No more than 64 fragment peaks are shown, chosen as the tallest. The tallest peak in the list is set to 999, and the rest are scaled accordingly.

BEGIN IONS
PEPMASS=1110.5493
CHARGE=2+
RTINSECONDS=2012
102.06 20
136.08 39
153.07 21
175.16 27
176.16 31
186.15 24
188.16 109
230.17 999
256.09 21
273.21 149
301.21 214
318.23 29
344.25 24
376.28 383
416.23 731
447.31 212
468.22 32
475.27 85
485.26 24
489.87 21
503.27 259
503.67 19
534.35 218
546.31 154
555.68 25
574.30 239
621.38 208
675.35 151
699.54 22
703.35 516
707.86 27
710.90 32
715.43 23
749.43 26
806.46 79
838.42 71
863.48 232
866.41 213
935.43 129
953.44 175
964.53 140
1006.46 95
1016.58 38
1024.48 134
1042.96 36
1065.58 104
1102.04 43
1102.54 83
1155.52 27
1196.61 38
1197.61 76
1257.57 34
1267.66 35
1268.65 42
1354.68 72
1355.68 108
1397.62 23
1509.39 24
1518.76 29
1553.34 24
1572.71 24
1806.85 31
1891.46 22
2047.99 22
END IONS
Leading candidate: (tmt)-ADSAEYSAMTTGGQSSAK(tmt), probability 0.99
Molecular formula: C86[13C]8H152N22[15N]2O35S; Calculated mass: 2219.0782 Da; Precursor mass error: +2.6 ppm; Share of listed intensity explained: 88%; Backbone bonds with an ion: 17 of 17; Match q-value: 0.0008; Neutral mass: 2219.084 Da; Order not shown by the fragments: none
Peak assignments: y1 (376.28) | y2 (447.31) | y3 (534.35) | y4 (621.38) | y5 (749.43) | y6 (806.46) | y7 (863.48) | y8 (964.53) | y9 (1065.58) | y10 (1196.61) | y11 (1267.66) | y12 (1354.68) | b1 (301.21) | b2 (416.23) | b3 (503.27) | b4 (574.30) | b5 (703.35) | b6 (866.41) | b7 (953.44) | b8 (1024.48) | b9 (1155.52) | b3-H2O (485.26) | b7-H2O (935.43) | b8-H2O (1006.46) | a1 (273.21) | a3 (475.27) | a4 (546.31) | a5 (675.35) | a6 (838.42) | prec-NH3++ (1102.04) | imm(E) (102.06) | imm(Y) (136.08) | intact tag (230.17) | prec-NH3++ M+1 (1102.54) | y12 M+1 (1355.68)

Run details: Sampled organism(s): Mus musculus. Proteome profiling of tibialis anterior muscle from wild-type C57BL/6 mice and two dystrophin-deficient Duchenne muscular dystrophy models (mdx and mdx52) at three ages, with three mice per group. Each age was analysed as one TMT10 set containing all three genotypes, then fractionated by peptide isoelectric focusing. Sample details: strain: C57BL/6 background; material: tibialis anterior muscle; health: mixed: healthy and Duchenne muscular dystrophy models; multiplexed genotypes: wild type, mdx, mdx52 (3 mice each); fraction: IEF fraction 36. The enzyme used for digestion was trypsin. For these measurements the instrument was Q Exactive and fragmentation was done by HCD.